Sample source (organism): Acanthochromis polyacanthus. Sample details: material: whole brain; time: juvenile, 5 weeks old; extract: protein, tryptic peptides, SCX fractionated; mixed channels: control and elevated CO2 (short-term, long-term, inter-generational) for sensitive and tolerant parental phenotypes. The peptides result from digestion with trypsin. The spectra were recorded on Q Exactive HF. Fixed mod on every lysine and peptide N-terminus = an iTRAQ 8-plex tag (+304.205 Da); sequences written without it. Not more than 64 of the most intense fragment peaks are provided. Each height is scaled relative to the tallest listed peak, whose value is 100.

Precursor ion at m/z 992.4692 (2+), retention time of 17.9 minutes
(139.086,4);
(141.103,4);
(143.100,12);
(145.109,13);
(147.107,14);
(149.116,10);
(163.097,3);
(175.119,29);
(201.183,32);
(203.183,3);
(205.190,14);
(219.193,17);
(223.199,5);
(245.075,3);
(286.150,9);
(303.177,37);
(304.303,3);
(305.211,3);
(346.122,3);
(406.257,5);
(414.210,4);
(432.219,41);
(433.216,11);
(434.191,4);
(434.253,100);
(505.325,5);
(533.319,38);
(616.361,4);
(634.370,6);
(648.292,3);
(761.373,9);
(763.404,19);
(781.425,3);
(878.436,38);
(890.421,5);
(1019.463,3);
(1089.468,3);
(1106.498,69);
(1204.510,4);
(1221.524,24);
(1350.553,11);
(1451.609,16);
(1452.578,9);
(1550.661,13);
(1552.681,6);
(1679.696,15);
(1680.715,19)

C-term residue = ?
The residue is arginine (R).

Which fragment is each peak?
y_1 +R 175.12
y_2 +Q 303.18
y_3 +E 432.22
y_5 +TD 648.29
y_6 +L 761.37
y_7 +E 890.42
y_8 +E 1019.46
y_9 +S 1106.50
y_10 +N(+0.98) 1221.52
y_11 +E 1350.55
y_12 +T 1451.61
y_13 +V 1550.66
b_1 +E 434.25
b_2 +V 533.32
b_3 +T 634.37
b_4 +E 763.40
b_5 +N(+0.98) 878.44
y_2-NH3 286.15
y_3-H2O 414.21
y_9-NH3 1089.47
y_10-NH3 1204.51
b_3-H2O 616.36
a_1 406.26
a_2 505.33
int EN(+0.98) 245.08
int TEN(+0.98) 346.12
intact tag 305.21

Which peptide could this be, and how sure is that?
  EVTEN(+0.98)SEELTDEQR (confidence 99%)